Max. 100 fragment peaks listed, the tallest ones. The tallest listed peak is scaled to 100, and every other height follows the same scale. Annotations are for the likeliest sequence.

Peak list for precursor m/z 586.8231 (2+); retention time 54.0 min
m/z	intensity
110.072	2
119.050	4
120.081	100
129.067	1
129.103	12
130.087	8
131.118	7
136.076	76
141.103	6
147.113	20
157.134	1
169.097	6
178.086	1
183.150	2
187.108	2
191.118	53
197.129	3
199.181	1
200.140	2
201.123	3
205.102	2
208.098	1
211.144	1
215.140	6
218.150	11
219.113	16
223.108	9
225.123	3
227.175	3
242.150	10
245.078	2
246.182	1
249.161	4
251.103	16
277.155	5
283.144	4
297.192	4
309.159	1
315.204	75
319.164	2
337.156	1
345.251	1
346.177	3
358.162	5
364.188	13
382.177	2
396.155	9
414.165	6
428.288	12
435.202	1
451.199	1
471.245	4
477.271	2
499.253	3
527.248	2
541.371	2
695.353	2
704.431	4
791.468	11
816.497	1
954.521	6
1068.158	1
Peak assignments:
y(1) +K: 147.113
y(2) +A: 218.150
y(3) +P: 315.204
y(4) +L: 428.288
y(5) +L: 541.371
y(6) +Y: 704.431
y(7) +S: 791.468
b(2) +AF: 219.113
b(3) +Y: 382.177
y(1)-H2O: 129.103
y(1)-NH3: 130.087
y(2)-H2O: 200.140
y(2)-NH3: 201.123
y(3)-H2O: 297.192
b(4)-H2O: 451.199
a(2): 191.118
PA-CO internal: 141.103
PA internal: 169.097
LP-CO internal: 183.150
LL-CO internal: 199.181
LP internal: 211.144
YS-CO internal: 223.108
LL internal: 227.175
YL-CO internal: 249.161
YS internal: 251.103
YL internal: 277.155
SYL-H2O internal: 346.177
SYL internal: 364.188
YSY-H2O internal: 396.155
YSY internal: 414.165
SYLL internal: 477.271
YSYL internal: 527.248
imm F: 120.081
imm Y: 136.076
Top hit: AFYSYLLPAK
Match confidence: very strong
Formula: C59H85N11O14
Explained intensity: 86%
Backbone bonds with an ion: 8 of 9
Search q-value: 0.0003
Source protein: peptidylprolyl isomerase (TPE_2774, S6A5C3)
Precursor neutral mass: 1171.632 Da
Stretches of unproven order: A1-F2

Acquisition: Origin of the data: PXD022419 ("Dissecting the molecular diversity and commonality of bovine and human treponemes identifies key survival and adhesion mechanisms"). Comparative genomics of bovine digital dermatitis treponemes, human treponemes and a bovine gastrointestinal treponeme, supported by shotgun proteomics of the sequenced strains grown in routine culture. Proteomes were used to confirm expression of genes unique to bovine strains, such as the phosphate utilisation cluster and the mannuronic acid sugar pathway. Sample conditions: organism: Treponema pedis; material: cell pellet. The sample was digested using trypsin. Measured on Q Exactive.